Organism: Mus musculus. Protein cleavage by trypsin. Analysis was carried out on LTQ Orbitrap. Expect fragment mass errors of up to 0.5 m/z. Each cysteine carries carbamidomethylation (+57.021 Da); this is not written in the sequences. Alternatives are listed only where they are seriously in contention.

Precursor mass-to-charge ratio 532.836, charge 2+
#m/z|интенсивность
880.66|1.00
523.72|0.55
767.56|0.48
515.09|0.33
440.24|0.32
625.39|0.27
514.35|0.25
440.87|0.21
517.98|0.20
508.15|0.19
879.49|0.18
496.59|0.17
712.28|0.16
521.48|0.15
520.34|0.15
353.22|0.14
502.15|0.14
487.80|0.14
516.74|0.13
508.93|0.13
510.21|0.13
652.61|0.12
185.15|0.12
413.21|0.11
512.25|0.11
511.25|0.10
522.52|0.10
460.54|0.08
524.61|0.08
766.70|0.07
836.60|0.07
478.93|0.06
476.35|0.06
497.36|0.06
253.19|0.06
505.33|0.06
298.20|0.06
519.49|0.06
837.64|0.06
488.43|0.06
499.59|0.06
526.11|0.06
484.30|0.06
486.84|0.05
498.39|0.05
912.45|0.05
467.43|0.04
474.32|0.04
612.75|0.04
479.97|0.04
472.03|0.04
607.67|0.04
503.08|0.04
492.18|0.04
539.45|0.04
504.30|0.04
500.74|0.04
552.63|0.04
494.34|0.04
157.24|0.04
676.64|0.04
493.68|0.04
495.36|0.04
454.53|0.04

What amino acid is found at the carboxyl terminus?
Lysine, symbol K.

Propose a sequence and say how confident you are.
ALIDIVSSLK[Label:13C(6)] (almost certain)

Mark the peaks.
157.24 → a2
185.15 → b2
298.20 → b3
353.22 → y3
413.21 → b4
440.24 → y4
440.87 → y8^2
523.72 → precursor-18^2
539.45 → y5
625.39 → b6
712.28 → b7
767.56 → y7
880.66 → y8
912.45 → b9